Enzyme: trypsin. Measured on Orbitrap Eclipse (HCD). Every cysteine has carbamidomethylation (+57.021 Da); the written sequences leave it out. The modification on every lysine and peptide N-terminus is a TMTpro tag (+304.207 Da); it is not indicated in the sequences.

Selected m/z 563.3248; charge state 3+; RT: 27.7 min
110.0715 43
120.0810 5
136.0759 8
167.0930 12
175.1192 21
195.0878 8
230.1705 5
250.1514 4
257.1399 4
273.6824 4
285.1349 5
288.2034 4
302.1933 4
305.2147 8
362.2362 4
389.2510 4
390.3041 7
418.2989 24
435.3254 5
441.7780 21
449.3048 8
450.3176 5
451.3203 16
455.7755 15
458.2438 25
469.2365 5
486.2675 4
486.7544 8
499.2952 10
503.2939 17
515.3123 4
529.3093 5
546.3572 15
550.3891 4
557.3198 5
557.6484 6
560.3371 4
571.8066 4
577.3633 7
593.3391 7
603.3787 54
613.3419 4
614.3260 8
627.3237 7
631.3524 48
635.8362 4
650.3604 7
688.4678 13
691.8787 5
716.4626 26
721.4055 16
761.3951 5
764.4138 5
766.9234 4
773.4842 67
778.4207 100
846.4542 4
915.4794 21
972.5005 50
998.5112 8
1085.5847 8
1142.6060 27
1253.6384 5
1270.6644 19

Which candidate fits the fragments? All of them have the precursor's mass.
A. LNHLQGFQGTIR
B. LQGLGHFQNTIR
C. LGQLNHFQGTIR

B
In terms of matched b and y ions, the counts are 10 for A, 24 for B and 13 for C.

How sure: 99%
Peak annotations:
778.4207,y6
773.4842,b5
603.3787,b3
972.5005,y8
631.3524,y5
110.0715,imm(H)
1142.6060,y10
716.4626,b4
458.2438,y7^2
418.2989,b1
915.4794,y7
175.1192,y1
1270.6644,y11
503.2939,y4
455.7755,b6^2
546.3572,b2
688.4678,a4
167.0930,int. GH-CO
486.7544,y8^2
614.3260,y5-NH3
195.0878,int. GH
305.2147,tag ion
1085.5847,y9
593.3391,b8^2
627.3237,y11-NH3^2
650.3604,b9^2
390.3041,a1
557.6484,precursor-NH3^3
691.8787,b10-H2O^2
761.3951,y6-NH3
1253.6384,y11-NH3
120.0810,imm(F)
557.3198,precursor-H2O^3
529.3093,b7^2
285.1349,int. HF
571.8066,y10^2
613.3419,y5-H2O
486.2675,y4-NH3
288.2034,y2
257.1399,int. HF-CO
635.8362,y11^2
389.2510,y3